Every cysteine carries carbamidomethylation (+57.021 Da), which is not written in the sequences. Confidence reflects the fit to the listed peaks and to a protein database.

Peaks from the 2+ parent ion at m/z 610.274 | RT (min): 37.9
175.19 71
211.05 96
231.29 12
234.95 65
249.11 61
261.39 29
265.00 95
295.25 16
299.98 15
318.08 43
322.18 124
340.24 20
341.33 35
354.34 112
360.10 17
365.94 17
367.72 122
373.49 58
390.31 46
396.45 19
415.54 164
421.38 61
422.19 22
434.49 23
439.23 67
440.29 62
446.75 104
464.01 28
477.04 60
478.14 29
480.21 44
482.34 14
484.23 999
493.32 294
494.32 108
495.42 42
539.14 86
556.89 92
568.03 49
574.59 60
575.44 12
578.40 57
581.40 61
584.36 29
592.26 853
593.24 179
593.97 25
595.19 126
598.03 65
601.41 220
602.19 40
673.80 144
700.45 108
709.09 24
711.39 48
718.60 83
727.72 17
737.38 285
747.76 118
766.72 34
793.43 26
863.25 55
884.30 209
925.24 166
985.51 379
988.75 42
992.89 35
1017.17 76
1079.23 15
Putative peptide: FSTFEDGNFR - near certain
Molecular formula: C55H74N14O18
Monoisotopic mass: 1218.5306 Da
Cleavages seen: 6 of 9
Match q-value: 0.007
Observed mass: 1218.533 Da
Interpreted peaks:
175.19 y1
322.18 y2
484.23 y8-H2O++
493.32 y4
494.32 y4 iso1
584.36 a5
601.41 p-H2O++
737.38 y6
884.30 y7
985.51 y8

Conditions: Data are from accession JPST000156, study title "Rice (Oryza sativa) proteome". In terms of species, the sample is from Oryza sativa. The peptides come from proteins digested with trypsin. Recorded with CID fragmentation (instrument: LTQ Orbitrap). Fragment m/z values are accurate only to about 0.5.